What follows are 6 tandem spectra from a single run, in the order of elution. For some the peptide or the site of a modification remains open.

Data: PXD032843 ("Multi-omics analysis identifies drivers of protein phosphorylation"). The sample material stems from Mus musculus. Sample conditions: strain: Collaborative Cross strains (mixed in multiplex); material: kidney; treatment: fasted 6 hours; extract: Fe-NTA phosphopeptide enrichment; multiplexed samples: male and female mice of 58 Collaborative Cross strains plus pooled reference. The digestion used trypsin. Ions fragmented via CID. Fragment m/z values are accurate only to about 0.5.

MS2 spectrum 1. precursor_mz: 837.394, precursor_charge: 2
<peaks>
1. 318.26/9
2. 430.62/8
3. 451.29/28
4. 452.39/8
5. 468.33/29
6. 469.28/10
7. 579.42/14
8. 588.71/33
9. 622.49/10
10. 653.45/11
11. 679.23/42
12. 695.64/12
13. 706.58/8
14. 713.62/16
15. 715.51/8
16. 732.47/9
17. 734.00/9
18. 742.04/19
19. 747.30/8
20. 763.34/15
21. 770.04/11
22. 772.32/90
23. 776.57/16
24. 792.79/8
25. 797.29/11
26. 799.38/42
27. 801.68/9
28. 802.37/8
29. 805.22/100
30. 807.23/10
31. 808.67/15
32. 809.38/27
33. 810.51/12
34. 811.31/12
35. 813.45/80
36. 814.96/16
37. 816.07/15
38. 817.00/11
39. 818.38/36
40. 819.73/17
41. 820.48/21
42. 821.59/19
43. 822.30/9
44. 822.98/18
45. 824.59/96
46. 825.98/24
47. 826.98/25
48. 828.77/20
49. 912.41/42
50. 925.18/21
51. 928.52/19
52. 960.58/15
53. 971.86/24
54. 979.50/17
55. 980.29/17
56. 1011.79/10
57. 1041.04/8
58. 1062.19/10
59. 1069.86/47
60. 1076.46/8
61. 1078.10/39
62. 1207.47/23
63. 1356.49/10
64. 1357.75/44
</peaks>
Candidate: [TMTpro]-YPGGDC[Carbamidomethyl]SSDIWI [long shot, 30%]
Neutral mass: 1672.773 Da
Fragment annotation:
<peaks>
1. 318.26/9 "y2"
2. 430.62/8 "unassigned"
3. 451.29/28 "unassigned"
4. 452.39/8 "unassigned"
5. 468.33/29 "b1"
6. 469.28/10 "b1 isotope"
7. 579.42/14 "unassigned"
8. 588.71/33 "unassigned"
9. 622.49/10 "b3"
10. 653.45/11 "unassigned"
11. 679.23/42 "b4"
12. 695.64/12 "unassigned"
13. 706.58/8 "unassigned"
14. 713.62/16 "unassigned"
15. 715.51/8 "unassigned"
16. 732.47/9 "unassigned"
17. 734.00/9 "unassigned"
18. 742.04/19 "unassigned"
19. 747.30/8 "unassigned"
20. 763.34/15 "unassigned"
21. 770.04/11 "unassigned"
22. 772.32/90 "unassigned"
23. 776.57/16 "unassigned"
24. 792.79/8 "unassigned"
25. 797.29/11 "unassigned"
26. 799.38/42 "unassigned"
27. 801.68/9 "unassigned"
28. 802.37/8 "unassigned"
29. 805.22/100 "unassigned"
30. 807.23/10 "unassigned"
31. 808.67/15 "unassigned"
32. 809.38/27 "unassigned"
33. 810.51/12 "unassigned"
34. 811.31/12 "unassigned"
35. 813.45/80 "unassigned"
36. 814.96/16 "unassigned"
37. 816.07/15 "unassigned"
38. 817.00/11 "unassigned"
39. 818.38/36 "unassigned"
40. 819.73/17 "unassigned"
41. 820.48/21 "unassigned"
42. 821.59/19 "unassigned"
43. 822.30/9 "unassigned"
44. 822.98/18 "unassigned"
45. 824.59/96 "unassigned"
46. 825.98/24 "unassigned"
47. 826.98/25 "unassigned"
48. 828.77/20 "unassigned"
49. 912.41/42 "unassigned"
50. 925.18/21 "unassigned"
51. 928.52/19 "unassigned"
52. 960.58/15 "unassigned"
53. 971.86/24 "unassigned"
54. 979.50/17 "unassigned"
55. 980.29/17 "unassigned"
56. 1011.79/10 "unassigned"
57. 1041.04/8 "unassigned"
58. 1062.19/10 "unassigned"
59. 1069.86/47 "unassigned"
60. 1076.46/8 "unassigned"
61. 1078.10/39 "unassigned"
62. 1207.47/23 "unassigned"
63. 1356.49/10 "b10"
64. 1357.75/44 "unassigned"
</peaks>

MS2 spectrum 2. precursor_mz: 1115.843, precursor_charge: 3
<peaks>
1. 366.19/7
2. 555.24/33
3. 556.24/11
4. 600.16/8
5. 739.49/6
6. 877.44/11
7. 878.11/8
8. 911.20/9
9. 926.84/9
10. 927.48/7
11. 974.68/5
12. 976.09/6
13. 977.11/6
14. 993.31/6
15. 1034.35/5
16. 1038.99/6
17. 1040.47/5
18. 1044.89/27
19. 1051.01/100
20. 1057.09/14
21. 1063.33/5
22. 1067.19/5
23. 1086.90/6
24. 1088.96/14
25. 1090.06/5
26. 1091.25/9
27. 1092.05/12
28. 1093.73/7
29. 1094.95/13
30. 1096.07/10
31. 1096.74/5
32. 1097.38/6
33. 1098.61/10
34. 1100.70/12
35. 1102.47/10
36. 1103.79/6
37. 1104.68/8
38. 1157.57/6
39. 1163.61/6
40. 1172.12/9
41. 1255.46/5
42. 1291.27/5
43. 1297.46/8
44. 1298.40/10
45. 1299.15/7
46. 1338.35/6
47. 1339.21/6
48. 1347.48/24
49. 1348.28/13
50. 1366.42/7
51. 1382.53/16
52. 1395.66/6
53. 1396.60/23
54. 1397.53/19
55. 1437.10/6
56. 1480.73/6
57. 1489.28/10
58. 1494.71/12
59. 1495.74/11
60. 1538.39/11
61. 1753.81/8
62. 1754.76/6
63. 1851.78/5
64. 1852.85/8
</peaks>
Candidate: [TMTpro]-TFGYNT[Phospho]IDVVPAYEHYANS[Phospho]ALPGEPR [toss-up, 50%]; or [TMTpro]-T[Phospho]FGYNTIDVVPAYEHYANS[Phospho]ALPGEPR [long shot, 35%]
The site of the modification is ambiguous.
Source protein: Solute carrier family 12 member 3 (Slc12a3, P59158)
Organism: Mus musculus
Neutral mass: 3344.507 Da
Fragment annotation under the best match:
<peaks>
1. 366.19/7 "unassigned"
2. 555.24/33 "y5"
3. 556.24/11 "y5 isotope"
4. 600.16/8 "unassigned"
5. 739.49/6 "y7"
6. 877.44/11 "y16-H3PO4 2+"
7. 878.11/8 "y15 2+"
8. 911.20/9 "unassigned"
9. 926.84/9 "y16 2+ or y17-H3PO4 2+"
10. 927.48/7 "unassigned"
11. 974.68/5 "unassigned"
12. 976.09/6 "y17 2+"
13. 977.11/6 "unassigned"
14. 993.31/6 "y10-H3PO4"
15. 1034.35/5 "unassigned"
16. 1038.99/6 "unassigned"
17. 1040.47/5 "a6"
18. 1044.89/27 "unassigned"
19. 1051.01/100 "unassigned"
20. 1057.09/14 "unassigned"
21. 1063.33/5 "unassigned"
22. 1067.19/5 "unassigned"
23. 1086.90/6 "unassigned"
24. 1088.96/14 "unassigned"
25. 1090.06/5 "unassigned"
26. 1091.25/9 "unassigned"
27. 1092.05/12 "unassigned"
28. 1093.73/7 "unassigned"
29. 1094.95/13 "unassigned"
30. 1096.07/10 "unassigned"
31. 1096.74/5 "unassigned"
32. 1097.38/6 "unassigned"
33. 1098.61/10 "unassigned"
34. 1100.70/12 "unassigned"
35. 1102.47/10 "unassigned"
36. 1103.79/6 "unassigned"
37. 1104.68/8 "unassigned"
38. 1157.57/6 "unassigned"
39. 1163.61/6 "unassigned"
40. 1172.12/9 "unassigned"
41. 1255.46/5 "b19-H3PO4 2+"
42. 1291.27/5 "unassigned"
43. 1297.46/8 "unassigned"
44. 1298.40/10 "unassigned"
45. 1299.15/7 "unassigned"
46. 1338.35/6 "unassigned"
47. 1339.21/6 "unassigned"
48. 1347.48/24 "b21-H3PO4 2+"
49. 1348.28/13 "unassigned"
50. 1366.42/7 "unassigned"
51. 1382.53/16 "unassigned"
52. 1395.66/6 "unassigned"
53. 1396.60/23 "b21 2+ or b10-H3PO4"
54. 1397.53/19 "unassigned"
55. 1437.10/6 "unassigned"
56. 1480.73/6 "unassigned"
57. 1489.28/10 "unassigned"
58. 1494.71/12 "b10"
59. 1495.74/11 "b10 isotope"
60. 1538.39/11 "unassigned"
61. 1753.81/8 "y16-H3PO4"
62. 1754.76/6 "unassigned"
63. 1851.78/5 "y16"
64. 1852.85/8 "y17-H3PO4"
</peaks>

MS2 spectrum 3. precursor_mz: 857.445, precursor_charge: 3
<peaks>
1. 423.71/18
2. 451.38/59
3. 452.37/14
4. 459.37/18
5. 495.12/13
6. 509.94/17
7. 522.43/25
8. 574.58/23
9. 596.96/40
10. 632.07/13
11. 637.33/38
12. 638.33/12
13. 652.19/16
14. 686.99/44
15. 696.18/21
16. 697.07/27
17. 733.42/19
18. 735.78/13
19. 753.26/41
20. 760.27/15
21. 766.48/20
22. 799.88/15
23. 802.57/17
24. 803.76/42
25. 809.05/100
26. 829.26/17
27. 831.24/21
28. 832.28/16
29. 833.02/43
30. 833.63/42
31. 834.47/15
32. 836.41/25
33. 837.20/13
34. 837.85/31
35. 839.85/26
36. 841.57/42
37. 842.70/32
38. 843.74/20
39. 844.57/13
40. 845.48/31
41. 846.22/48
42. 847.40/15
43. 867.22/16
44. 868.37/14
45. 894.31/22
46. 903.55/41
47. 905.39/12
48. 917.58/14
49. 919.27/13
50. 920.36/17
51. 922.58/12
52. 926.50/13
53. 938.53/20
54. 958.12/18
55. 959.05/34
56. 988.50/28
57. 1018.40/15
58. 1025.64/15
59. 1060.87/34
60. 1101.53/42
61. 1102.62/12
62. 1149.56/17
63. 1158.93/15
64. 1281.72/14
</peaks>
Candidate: [TMTpro]-TQLEELEDELQATEDAK[TMTpro] [very likely, 85%]
Modified residues: a TMTpro tag on the N-terminus and a TMTpro tag on K17
Theoretical neutral mass: 2569.3256 Da
Neutral mass: 2569.313 Da
Fragment annotation:
<peaks>
1. 423.71/18 "unassigned"
2. 451.38/59 "y1"
3. 452.37/14 "y1 isotope"
4. 459.37/18 "unassigned"
5. 495.12/13 "unassigned"
6. 509.94/17 "unassigned"
7. 522.43/25 "y2"
8. 574.58/23 "unassigned"
9. 596.96/40 "unassigned"
10. 632.07/13 "b8 2+"
11. 637.33/38 "y3"
12. 638.33/12 "y3 isotope"
13. 652.19/16 "unassigned"
14. 686.99/44 "unassigned"
15. 696.18/21 "unassigned"
16. 697.07/27 "unassigned"
17. 733.42/19 "unassigned"
18. 735.78/13 "unassigned"
19. 753.26/41 "b10 2+"
20. 760.27/15 "unassigned"
21. 766.48/20 "y4"
22. 799.88/15 "unassigned"
23. 802.57/17 "unassigned"
24. 803.76/42 "unassigned"
25. 809.05/100 "unassigned"
26. 829.26/17 "unassigned"
27. 831.24/21 "unassigned"
28. 832.28/16 "unassigned"
29. 833.02/43 "unassigned"
30. 833.63/42 "y12 2+"
31. 834.47/15 "unassigned"
32. 836.41/25 "unassigned"
33. 837.20/13 "unassigned"
34. 837.85/31 "unassigned"
35. 839.85/26 "unassigned"
36. 841.57/42 "unassigned"
37. 842.70/32 "unassigned"
38. 843.74/20 "unassigned"
39. 844.57/13 "unassigned"
40. 845.48/31 "unassigned"
41. 846.22/48 "unassigned"
42. 847.40/15 "unassigned"
43. 867.22/16 "unassigned"
44. 868.37/14 "unassigned"
45. 894.31/22 "unassigned"
46. 903.55/41 "unassigned"
47. 905.39/12 "b5"
48. 917.58/14 "unassigned"
49. 919.27/13 "unassigned"
50. 920.36/17 "unassigned"
51. 922.58/12 "unassigned"
52. 926.50/13 "unassigned"
53. 938.53/20 "y6"
54. 958.12/18 "unassigned"
55. 959.05/34 "unassigned"
56. 988.50/28 "unassigned"
57. 1018.40/15 "unassigned"
58. 1025.64/15 "unassigned"
59. 1060.87/34 "b16 2+"
60. 1101.53/42 "unassigned"
61. 1102.62/12 "unassigned"
62. 1149.56/17 "unassigned"
63. 1158.93/15 "unassigned"
64. 1281.72/14 "unassigned"
</peaks>

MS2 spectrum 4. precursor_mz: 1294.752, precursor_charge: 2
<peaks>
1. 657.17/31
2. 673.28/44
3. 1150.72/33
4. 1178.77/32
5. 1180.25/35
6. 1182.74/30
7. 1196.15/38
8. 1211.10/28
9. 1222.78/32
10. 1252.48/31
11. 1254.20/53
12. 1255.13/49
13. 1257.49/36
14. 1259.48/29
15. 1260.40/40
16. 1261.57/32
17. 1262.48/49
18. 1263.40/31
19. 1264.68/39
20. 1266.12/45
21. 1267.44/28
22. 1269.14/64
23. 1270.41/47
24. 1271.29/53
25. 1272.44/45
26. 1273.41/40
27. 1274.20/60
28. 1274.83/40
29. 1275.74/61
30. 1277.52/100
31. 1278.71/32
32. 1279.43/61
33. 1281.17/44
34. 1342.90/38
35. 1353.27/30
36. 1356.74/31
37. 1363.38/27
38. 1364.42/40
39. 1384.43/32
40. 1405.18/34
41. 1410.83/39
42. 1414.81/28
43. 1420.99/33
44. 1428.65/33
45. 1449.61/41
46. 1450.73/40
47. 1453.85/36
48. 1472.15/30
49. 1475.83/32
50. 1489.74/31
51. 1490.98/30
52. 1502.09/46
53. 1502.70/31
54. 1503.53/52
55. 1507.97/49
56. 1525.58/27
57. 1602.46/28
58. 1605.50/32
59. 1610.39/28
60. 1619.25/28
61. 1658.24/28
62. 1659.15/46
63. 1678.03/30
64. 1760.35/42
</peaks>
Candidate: no reliable match
Neutral mass: 2587.489 Da

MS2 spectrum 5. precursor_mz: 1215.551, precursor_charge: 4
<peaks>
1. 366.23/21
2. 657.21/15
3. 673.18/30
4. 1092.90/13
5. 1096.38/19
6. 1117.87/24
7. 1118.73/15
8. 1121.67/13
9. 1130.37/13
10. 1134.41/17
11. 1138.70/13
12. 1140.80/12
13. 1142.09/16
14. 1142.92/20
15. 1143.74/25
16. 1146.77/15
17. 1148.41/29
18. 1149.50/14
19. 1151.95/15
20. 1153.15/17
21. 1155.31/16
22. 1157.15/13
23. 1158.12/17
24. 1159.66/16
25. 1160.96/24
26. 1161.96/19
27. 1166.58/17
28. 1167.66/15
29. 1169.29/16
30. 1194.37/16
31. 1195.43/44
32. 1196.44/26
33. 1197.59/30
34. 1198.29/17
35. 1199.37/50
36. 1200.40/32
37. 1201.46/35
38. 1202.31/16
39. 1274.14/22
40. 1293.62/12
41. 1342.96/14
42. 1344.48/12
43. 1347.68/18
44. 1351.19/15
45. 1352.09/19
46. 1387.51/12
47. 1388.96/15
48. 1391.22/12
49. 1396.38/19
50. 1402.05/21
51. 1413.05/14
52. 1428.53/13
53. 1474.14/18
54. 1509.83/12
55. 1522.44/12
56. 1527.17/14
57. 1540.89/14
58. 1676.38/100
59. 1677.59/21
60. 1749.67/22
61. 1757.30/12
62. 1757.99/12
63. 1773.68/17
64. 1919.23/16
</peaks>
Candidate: not identified
Neutral mass: 4858.175 Da

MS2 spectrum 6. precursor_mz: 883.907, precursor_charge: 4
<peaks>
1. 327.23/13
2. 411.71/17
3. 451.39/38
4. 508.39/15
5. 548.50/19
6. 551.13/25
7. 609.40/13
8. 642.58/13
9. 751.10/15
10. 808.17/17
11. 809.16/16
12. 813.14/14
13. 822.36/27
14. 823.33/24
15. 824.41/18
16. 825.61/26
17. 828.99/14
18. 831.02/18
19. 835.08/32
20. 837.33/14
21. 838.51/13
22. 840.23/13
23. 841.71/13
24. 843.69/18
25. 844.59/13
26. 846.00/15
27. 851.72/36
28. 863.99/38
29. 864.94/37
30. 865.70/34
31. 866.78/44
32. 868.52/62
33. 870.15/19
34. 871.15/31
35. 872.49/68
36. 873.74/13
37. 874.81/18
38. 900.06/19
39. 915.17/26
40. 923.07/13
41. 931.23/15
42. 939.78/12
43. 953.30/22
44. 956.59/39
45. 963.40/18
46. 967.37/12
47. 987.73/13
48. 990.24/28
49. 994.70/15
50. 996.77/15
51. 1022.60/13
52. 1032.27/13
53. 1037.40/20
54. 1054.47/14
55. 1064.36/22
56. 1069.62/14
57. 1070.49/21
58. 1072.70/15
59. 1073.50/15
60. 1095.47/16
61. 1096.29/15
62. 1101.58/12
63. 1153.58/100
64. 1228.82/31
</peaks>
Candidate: [TMTpro]-ANFNAMFQPSFPTEGPGFS[Phospho]PSSHC[Carbamidomethyl]LLPNP [long shot, 25%]; or [TMTpro]-ANFNAMFQPS[Phospho]FPTEGPGFSPSSHC[Carbamidomethyl]LLPNP [long shot, 10%]; or [TMTpro]-ANFNAMFQPSFPT[Phospho]EGPGFSPSSHC[Carbamidomethyl]LLPNP [long shot, 5%]
The site of the modification is ambiguous.
Neutral mass: 3531.599 Da
Fragment annotation under the best match:
<peaks>
1. 327.23/13 "y3"
2. 411.71/17 "unassigned"
3. 451.39/38 "unassigned"
4. 508.39/15 "unassigned"
5. 548.50/19 "unassigned"
6. 551.13/25 "unassigned"
7. 609.40/13 "a3"
8. 642.58/13 "unassigned"
9. 751.10/15 "unassigned"
10. 808.17/17 "unassigned"
11. 809.16/16 "unassigned"
12. 813.14/14 "unassigned"
13. 822.36/27 "b5"
14. 823.33/24 "unassigned"
15. 824.41/18 "unassigned"
16. 825.61/26 "unassigned"
17. 828.99/14 "unassigned"
18. 831.02/18 "unassigned"
19. 835.08/32 "unassigned"
20. 837.33/14 "unassigned"
21. 838.51/13 "unassigned"
22. 840.23/13 "unassigned"
23. 841.71/13 "unassigned"
24. 843.69/18 "unassigned"
25. 844.59/13 "unassigned"
26. 846.00/15 "unassigned"
27. 851.72/36 "unassigned"
28. 863.99/38 "unassigned"
29. 864.94/37 "unassigned"
30. 865.70/34 "unassigned"
31. 866.78/44 "unassigned"
32. 868.52/62 "unassigned"
33. 870.15/19 "unassigned"
34. 871.15/31 "unassigned"
35. 872.49/68 "unassigned"
36. 873.74/13 "unassigned"
37. 874.81/18 "unassigned"
38. 900.06/19 "unassigned"
39. 915.17/26 "unassigned"
40. 923.07/13 "unassigned"
41. 931.23/15 "unassigned"
42. 939.78/12 "unassigned"
43. 953.30/22 "b6"
44. 956.59/39 "unassigned"
45. 963.40/18 "unassigned"
46. 967.37/12 "unassigned"
47. 987.73/13 "y18 2+"
48. 990.24/28 "unassigned"
49. 994.70/15 "unassigned"
50. 996.77/15 "unassigned"
51. 1022.60/13 "unassigned"
52. 1032.27/13 "unassigned"
53. 1037.40/20 "unassigned"
54. 1054.47/14 "unassigned"
55. 1064.36/22 "unassigned"
56. 1069.62/14 "unassigned"
57. 1070.49/21 "unassigned"
58. 1072.70/15 "unassigned"
59. 1073.50/15 "unassigned"
60. 1095.47/16 "unassigned"
61. 1096.29/15 "unassigned"
62. 1101.58/12 "unassigned"
63. 1153.58/100 "unassigned"
64. 1228.82/31 "unassigned"
</peaks>